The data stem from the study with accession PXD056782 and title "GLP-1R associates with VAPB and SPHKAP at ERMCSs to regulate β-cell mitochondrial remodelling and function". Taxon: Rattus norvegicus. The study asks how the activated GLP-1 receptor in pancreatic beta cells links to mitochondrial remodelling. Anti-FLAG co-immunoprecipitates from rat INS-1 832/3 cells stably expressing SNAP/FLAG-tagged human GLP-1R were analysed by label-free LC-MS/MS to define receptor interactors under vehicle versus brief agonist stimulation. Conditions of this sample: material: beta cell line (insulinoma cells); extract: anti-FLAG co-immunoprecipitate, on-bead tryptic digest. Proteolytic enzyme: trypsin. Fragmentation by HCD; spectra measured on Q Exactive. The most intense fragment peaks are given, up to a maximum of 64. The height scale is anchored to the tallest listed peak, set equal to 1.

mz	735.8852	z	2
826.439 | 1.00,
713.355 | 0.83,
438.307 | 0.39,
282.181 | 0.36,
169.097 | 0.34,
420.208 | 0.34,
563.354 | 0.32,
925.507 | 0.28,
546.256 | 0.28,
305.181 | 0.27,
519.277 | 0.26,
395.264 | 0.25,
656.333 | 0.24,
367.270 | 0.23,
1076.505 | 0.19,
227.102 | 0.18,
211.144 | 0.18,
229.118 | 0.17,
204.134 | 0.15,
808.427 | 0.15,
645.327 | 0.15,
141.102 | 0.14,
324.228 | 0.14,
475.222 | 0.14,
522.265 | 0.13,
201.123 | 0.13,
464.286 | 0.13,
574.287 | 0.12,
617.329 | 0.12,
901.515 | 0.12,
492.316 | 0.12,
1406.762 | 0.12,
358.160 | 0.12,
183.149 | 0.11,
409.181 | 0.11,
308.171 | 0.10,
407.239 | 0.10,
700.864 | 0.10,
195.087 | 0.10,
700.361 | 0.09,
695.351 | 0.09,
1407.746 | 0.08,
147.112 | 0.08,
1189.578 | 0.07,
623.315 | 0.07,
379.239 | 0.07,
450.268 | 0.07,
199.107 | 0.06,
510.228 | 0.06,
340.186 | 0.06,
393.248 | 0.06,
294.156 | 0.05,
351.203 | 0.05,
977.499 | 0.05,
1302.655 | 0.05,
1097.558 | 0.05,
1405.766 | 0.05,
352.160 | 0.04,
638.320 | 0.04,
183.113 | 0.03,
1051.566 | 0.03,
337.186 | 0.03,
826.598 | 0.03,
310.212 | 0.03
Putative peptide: APIIC[+47.9847]VLGHVDTGK
Probability correct: 90%
Alternatives: n/a
Modifications: trioxidation on C5; Formula: C63H107N17O21S; Precursor error: +0.7 ppm; Share of listed intensity explained: 72%; Backbone bonds with an ion: 13 of 13; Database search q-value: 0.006; Order not fixed by the main ion series: none
Marked peaks: 141.102: a2, 147.112: y1, 169.097: b2, 183.149: internal PI-CO, 195.087: internal GH, 204.134: y2, 211.144: internal PI, 282.181: b3, 294.156: internal GHV, 305.181: y3, 308.171: internal LGH, 324.228: internal PII, 352.160: internal HVD, 367.270: a4, 395.264: b4, 407.239: internal VLGH, 409.181: internal GHVD, 420.208: y4, 475.222: internal PIIC[+47.9847], 519.277: y5, 546.256: b5, 574.287: internal PIIC[+47.9847]V, 617.329: a6, 638.320: y6-H2O, 645.327: b6, 656.333: y6, 695.351: y7-H2O, 700.361: y13 2+, 700.864: y13 2+ iso1, 713.355: y7, 808.427: y8-H2O, 826.439: y8, 925.507: y9, 1051.566: b10, 1076.505: y10, 1189.578: y11